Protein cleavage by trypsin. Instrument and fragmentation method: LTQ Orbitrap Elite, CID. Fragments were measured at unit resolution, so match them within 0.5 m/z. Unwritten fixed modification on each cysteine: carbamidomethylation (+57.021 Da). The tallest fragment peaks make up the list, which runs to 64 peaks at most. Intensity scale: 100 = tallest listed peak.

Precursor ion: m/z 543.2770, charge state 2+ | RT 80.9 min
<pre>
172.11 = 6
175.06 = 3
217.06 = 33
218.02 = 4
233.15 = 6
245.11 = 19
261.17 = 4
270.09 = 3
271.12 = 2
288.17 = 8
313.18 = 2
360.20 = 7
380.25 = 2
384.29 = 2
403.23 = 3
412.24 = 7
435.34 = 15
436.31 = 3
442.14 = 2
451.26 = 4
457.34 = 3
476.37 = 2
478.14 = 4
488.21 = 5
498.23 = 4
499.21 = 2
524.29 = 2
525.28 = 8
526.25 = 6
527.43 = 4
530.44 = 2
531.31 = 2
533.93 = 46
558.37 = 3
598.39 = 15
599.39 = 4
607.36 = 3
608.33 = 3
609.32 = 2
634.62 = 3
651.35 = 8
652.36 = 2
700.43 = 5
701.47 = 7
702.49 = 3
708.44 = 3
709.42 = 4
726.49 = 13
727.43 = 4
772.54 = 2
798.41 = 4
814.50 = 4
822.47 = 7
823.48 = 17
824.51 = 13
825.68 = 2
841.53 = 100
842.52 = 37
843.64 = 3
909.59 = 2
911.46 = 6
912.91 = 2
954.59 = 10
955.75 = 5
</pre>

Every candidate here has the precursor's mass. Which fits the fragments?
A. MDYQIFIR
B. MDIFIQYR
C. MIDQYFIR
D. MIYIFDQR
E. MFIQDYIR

Best fit: C

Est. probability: 99%
Peak annotations:
217.06  a2
245.11  b2
288.17  y2
360.20  b3
435.34  y3
436.31  y3 isotope
488.21  b4
533.93  prec-18^2+
598.39  y4
599.39  y4 isotope
651.35  b5
652.36  b5 isotope
708.44  y5-18
709.42  y5-17
726.49  y5
727.43  y5 isotope
798.41  b6
823.48  y6-18
841.53  y6
842.52  y6 isotope
911.46  b7
954.59  y7
955.75  y7 isotope